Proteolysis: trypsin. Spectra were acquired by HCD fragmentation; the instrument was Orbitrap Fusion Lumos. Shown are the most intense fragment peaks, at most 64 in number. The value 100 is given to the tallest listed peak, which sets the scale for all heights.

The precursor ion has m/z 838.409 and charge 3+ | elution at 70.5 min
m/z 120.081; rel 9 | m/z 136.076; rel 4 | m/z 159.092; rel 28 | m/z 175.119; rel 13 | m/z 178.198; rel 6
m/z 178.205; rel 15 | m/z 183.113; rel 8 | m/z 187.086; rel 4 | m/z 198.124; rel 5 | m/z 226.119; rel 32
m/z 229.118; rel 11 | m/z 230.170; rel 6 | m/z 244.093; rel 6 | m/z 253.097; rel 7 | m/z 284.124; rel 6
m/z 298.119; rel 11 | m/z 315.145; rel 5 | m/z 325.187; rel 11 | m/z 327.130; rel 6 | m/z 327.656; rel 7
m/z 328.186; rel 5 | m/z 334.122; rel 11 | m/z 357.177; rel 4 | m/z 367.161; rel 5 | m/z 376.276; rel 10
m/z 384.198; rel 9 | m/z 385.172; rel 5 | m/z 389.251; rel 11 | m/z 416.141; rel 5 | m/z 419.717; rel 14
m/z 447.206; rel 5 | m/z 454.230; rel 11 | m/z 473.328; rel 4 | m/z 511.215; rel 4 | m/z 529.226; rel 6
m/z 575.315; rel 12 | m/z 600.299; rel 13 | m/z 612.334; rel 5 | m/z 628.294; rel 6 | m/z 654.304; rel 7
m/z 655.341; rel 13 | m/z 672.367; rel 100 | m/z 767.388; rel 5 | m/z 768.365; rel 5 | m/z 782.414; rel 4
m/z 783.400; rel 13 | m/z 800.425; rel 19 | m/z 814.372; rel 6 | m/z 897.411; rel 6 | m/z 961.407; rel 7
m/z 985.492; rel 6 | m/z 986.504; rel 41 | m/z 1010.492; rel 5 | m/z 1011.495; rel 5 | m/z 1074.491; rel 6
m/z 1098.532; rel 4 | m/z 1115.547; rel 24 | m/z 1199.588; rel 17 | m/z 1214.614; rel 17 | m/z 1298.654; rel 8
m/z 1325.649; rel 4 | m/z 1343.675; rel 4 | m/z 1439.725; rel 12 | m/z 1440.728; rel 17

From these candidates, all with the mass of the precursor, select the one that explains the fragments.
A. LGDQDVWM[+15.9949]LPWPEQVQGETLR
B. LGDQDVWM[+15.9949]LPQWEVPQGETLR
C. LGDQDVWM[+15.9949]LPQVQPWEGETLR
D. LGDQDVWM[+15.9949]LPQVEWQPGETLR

D, LGDQDVWM[+15.9949]LPQVEWQPGETLR.

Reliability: 0.99
Peak assignments: immonium W 159.092; y1 175.119; internal PQ-CO 198.124; internal PQ 226.119; internal VE 229.118; internal DQ 244.093; internal PGE 284.124; internal WQ 315.145; internal PQV 325.187; internal WM[+15.9949] 334.122; internal QVE 357.177; internal PGET 385.172; y3 389.251; internal GDQD 416.141; internal WM[+15.9949]L 447.206; internal PQVE 454.230; b5-H2O 511.215; b5 529.226; y5 575.315; a6 600.299; b6 628.294; y6-NH3 655.341; y6 672.367; internal PQVEWQ 768.365; y7-H2O 782.414; y7-NH3 783.400; y7 800.425; b7 814.372; b8-CH4SO 897.411; b8 961.407; y8 986.504; b9-CH4SO 1010.492; b9-CH4SO iso1 1011.495; b9 1074.491; y9 1115.547; y10 1214.614; y11-NH3 1325.649; y12 1439.725; y12 iso1 1440.728